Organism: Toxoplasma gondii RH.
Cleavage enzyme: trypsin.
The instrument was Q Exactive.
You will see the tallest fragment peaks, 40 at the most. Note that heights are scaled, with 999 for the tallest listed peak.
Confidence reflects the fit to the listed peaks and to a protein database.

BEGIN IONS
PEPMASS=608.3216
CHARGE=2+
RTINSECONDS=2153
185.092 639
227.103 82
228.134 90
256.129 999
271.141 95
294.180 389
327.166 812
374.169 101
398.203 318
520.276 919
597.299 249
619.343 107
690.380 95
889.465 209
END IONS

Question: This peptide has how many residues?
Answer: Peptide length = 12 residues.

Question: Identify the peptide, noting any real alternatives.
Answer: (ac)-AAAAAQAVPEFK (prob. 99%)

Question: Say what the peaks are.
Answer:
294.180: y2
520.276: y4
619.343: y5
690.380: y6
185.092: b2
256.129: b3
327.166: b4
398.203: b5
597.299: b7
228.134: a3
227.103: int PE
271.141: int AAQ
374.169: int PEF

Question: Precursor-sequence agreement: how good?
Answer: Referenced to the computed m/z of 608.3220, the error is -0.7 ppm.

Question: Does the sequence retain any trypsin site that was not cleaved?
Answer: There are none.